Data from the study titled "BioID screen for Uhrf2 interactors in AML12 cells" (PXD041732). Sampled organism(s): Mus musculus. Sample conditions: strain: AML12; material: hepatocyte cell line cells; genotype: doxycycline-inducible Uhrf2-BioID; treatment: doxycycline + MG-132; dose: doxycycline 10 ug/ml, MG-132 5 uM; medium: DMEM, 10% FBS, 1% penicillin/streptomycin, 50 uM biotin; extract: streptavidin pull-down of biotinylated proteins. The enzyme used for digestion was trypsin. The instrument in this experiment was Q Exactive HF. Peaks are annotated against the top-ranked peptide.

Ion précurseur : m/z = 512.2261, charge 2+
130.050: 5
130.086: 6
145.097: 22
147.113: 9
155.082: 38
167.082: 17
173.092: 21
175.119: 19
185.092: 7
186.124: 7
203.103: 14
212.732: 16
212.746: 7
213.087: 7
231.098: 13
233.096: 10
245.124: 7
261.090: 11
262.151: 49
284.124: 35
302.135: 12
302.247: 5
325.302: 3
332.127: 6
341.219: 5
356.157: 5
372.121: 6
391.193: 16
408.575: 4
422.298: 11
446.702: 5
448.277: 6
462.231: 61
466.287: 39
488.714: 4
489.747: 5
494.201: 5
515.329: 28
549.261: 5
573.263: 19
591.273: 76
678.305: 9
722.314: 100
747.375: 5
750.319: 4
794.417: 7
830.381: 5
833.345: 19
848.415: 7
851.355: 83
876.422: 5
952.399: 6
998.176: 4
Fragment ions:
* 145.097 = a2
* 155.082 = b2-H2O
* 173.092 = b2
* 175.119 = y1
* 203.103 = internal TE-CO
* 213.087 = internal TE-H2O
* 231.098 = internal TE
* 233.096 = internal EM-CO
* 245.124 = y2-NH3
* 261.090 = internal EM
* 262.151 = y2
* 284.124 = b3-H2O
* 302.135 = b3
* 332.127 = internal MEA
* 391.193 = y3
* 462.231 = y4
* 573.263 = y5-H2O
* 591.273 = y5
* 722.314 = y6
* 833.345 = y7-H2O
* 851.355 = y7
* 952.399 = y8
Plausible peptides:
* ATEMEAESR	99%
Modifications: none | Mass error: +3.7 ppm | Explained intensity: 72% | Cleavages seen: 8 of 8 | Protein: Nuclear mitotic apparatus protein 1 (Numa1, E9Q7G0) | Position in protein: 730-738 | Protein's organism: Mus musculus | Stretches of unproven order: none